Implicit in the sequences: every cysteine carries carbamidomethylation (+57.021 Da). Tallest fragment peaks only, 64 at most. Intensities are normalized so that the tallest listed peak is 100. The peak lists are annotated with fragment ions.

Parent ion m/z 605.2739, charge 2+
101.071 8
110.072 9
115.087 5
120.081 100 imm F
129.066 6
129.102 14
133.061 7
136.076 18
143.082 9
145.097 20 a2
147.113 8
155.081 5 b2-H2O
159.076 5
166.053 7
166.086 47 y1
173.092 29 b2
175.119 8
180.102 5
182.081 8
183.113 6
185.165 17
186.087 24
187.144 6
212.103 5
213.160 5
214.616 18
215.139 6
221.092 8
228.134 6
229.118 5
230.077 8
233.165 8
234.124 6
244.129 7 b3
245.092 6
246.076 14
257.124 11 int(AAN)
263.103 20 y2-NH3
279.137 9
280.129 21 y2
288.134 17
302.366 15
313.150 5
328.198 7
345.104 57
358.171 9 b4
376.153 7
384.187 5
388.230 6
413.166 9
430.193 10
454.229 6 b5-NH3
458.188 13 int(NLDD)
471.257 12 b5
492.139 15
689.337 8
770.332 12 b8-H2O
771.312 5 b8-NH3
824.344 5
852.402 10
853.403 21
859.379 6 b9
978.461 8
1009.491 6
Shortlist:
- TAANLDDSAANF [0.99]
Modifications: none
Molecular formula: C50H76N14O21
Precursor error: +1.9 ppm
Explained intensity: 40%
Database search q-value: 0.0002
Source protein: Sel1 repeat family protein (JBJ86_03240, A0AAN5PG60)
Residues: 69-80
Protein's organism: Legionella pneumophila
Neutral mass: 1208.533 Da
Order not fixed by the main ion series: T1-A2, D6-A9

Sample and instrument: Sample: Legionella pneumophila. The study asks how transmembrane-domain effectors of Legionella pneumophila are secreted by the type IVb (Dot/Icm) secretion system. Bacterial crude membranes were separated on a sucrose density gradient into 12 fractions, and fractions were analysed by in-gel digestion and LC-MS/MS to profile effector localisation. Some inner membrane samples were urea-extracted before analysis. Enzymatic digestion was performed using trypsin. Setup: Q Exactive, HCD.